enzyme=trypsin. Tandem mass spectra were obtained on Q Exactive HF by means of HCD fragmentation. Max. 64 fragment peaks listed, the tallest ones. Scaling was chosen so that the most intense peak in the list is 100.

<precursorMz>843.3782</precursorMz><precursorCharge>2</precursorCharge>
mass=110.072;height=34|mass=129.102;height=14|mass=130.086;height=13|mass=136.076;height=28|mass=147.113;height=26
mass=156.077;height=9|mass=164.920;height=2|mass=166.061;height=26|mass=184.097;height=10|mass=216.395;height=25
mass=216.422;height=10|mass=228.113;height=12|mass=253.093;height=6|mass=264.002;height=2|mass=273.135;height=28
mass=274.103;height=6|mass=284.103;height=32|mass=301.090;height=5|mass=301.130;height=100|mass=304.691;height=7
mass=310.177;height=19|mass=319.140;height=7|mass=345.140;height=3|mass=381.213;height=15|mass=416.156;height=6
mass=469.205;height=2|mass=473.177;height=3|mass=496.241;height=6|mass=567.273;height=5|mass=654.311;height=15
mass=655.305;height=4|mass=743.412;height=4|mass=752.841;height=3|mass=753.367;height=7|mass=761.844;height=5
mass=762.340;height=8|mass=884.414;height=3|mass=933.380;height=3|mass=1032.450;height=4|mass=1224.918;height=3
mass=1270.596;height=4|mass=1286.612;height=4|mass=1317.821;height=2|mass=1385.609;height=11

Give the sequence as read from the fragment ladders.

Precursor neutral mass is 1684.742 Da (m/z 843.3782, charge state 2+).

The y-ion series, read from the C-terminus, with a start of 19.018 (water plus a proton):
y1 147.113: +128.095 = K
y2 310.177: +163.064 = Y
y3 381.213: +71.036 = A
y4 496.241: +115.028 = D
y5 567.273: +71.032 = A
y6 654.311: +87.038 = S
y7 753.367: +99.056 = V
y8 884.414: +131.047 = M
y ion 1270.596: +386.182 = residues not identified by this step
y ion 1385.609: +115.013 = D
Gap between the last y ion and the whole peptide (MH+): 300.14 = tentatively H + Y, or N + W, order unknown

We read the b series from the N-terminus, starting from a proton (1.007):
b2 301.130: +300.123 = tentatively H + Y, or N + W, order unknown
b3 416.156: +115.026 = D
b4 473.177: +57.021 = G
b ion 933.380: +460.203 = residues not identified by this step
b ion 1032.450: +99.070 = V

Joining the ladders at b 473.177 and y 884.414: 329.17 = residues not identified by this step

Combined: <300.123>DG<329.17>MVSADAYK. These steps give only the mass of each gap.

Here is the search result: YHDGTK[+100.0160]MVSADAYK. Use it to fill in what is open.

Gap 300.123 -> YH (300.122)
Gap 329.17 -> TK[+100.0160] (329.159)
Whole peptide: calculated 1684.740 Da, measured 1684.742.

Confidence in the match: 99%
Fragment matches:
ion	m/z
imm. H	110.072
y1-H2O+	129.102
y1-NH3+	130.086
imm. Y	136.076
y1+	147.113
internal HD	253.093
a2+	273.135
internal DGT	274.103
b2+	301.130
y2+	310.177
internal SADA	345.140
y3+	381.213
b3+	416.156
b4+	473.177
y4+	496.241
y5+	567.273
y6+	654.311
y13-H2O++	752.841
y7+	753.367
y13++	761.844
y13++ isotope	762.340
y8+	884.414
b7+	933.380
b8+	1032.450
y11+	1270.596
y12+	1385.609